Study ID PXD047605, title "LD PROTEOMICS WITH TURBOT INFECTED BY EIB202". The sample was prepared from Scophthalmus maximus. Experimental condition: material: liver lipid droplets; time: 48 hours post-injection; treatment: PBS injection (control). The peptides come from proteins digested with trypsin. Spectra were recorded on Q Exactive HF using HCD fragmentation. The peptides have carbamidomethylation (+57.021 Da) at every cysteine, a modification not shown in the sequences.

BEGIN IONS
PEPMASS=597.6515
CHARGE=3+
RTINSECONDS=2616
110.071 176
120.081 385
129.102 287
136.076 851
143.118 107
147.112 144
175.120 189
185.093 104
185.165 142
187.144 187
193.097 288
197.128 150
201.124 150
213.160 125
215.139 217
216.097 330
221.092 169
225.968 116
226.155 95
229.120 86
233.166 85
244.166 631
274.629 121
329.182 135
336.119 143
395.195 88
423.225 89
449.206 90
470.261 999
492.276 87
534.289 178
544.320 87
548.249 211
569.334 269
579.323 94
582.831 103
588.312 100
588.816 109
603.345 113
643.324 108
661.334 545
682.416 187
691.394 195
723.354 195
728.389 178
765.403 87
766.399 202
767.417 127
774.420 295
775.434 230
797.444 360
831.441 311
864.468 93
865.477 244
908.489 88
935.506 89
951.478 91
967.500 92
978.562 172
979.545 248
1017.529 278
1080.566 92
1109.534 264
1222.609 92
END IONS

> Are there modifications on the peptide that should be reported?
Yes, the following: oxidation on M3.

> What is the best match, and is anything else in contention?
KGM[+15.9949]NTLIGYDLVPEPK (confidence 99%)

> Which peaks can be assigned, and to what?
{"470.261": "y4", "136.076": "immonium Y", "244.166": "y2", "661.334": "b6", "797.444": "y7", "216.097": "internal NT", "831.441": "b8", "774.420": "b7", "193.097": "internal GY-CO", "129.102": "y1-H2O", "1017.529": "y9", "569.334": "y5", "1109.534": "b10", "215.139": "internal TL", "548.249": "b5", "187.144": "internal TL-CO", "682.416": "y6", "221.092": "internal GY", "201.124": "internal DL-CO", "197.128": "internal VP", "147.112": "y1", "336.119": "internal GYD", "185.165": "internal LV-CO", "329.182": "internal NTL", "213.160": "internal LV", "274.629": "b5++", "643.324": "b6-H2O", "226.155": "y2-H2O", "1222.609": "b11", "449.206": "internal IGYD", "423.225": "internal VPEP", "229.120": "internal DL"}